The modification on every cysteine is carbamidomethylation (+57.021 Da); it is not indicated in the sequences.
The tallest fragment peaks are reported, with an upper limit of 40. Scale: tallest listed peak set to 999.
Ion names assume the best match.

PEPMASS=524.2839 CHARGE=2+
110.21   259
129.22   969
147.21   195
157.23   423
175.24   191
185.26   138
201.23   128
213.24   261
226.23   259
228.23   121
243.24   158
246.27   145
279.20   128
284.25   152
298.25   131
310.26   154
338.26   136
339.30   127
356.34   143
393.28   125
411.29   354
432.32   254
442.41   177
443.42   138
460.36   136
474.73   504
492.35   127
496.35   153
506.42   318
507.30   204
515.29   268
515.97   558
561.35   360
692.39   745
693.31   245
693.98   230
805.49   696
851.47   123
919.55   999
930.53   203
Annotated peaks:
175.24 → y1 +R
432.32 → y4 +LSG
561.35 → y5 +E
692.39 → y6 +M
805.49 → y7 +I
919.55 → y8 +N
460.36 → y8^2
243.24 → b2 +KN
356.34 → b3 +I
157.23 → y1-H2O
226.23 → b2-NH3
338.26 → b3-H2O
515.29 → prec-H2O^2
693.31 → y6 isotope
Sequence: KNIMELSGR - 0.99
Chemical formula: C43H78N14O14S
Precursor error: -1.0 ppm
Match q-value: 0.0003
Measured neutral mass: 1046.553 Da

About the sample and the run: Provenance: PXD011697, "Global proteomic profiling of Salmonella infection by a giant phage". Recorded for this sample: organism: Salmonella enterica serovar Typhimurium; material: cells; medium: M9CA medium with glucose. The peptides result from digestion with trypsin. Recorded on Orbitrap Fusion Lumos. The fragment scans are low resolution (about ±0.5 m/z).